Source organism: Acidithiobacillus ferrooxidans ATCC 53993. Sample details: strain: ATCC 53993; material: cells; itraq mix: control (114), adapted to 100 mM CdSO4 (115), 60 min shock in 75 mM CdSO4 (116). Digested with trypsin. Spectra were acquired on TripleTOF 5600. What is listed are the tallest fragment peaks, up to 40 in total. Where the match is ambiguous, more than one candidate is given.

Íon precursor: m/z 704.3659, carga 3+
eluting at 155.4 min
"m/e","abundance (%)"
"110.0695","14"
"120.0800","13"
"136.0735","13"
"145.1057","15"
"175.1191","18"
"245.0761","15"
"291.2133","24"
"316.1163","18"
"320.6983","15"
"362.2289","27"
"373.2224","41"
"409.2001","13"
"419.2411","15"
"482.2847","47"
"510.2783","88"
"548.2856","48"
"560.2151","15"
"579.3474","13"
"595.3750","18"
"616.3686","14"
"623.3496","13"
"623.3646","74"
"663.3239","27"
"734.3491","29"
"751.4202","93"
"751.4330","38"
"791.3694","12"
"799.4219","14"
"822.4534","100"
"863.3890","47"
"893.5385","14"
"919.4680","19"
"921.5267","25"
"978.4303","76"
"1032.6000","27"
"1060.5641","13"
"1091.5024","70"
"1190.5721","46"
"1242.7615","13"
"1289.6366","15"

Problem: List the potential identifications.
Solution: (itraq4)-LDHLQAVVLDEADEMLR
Est. probability: 0.99
Other contenders: none

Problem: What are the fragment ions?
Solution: imm(H) (110.0695), y1 (175.1191), int(DE) (245.0761), int(DEA) (316.1163), b2 (373.2224), y3 (419.2411), a3 (482.2847), b3 (510.2783), y4 (548.2856), b4 (623.3646), y6 (734.3491), b5 (751.4202), b6 (822.4534), y7 (863.3890), b7 (921.5267), y8 (978.4303), y9 (1091.5024), y10 (1190.5721), y11 (1289.6366)

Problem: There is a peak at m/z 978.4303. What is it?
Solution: mz=978.4303; ion=y8; description=the last 8 residues (DEADEMLR), charge 1+

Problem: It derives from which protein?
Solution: ATP-dependent RNA helicase DeaD (deaD, A0A2W1K6B6), residues 148 to 164.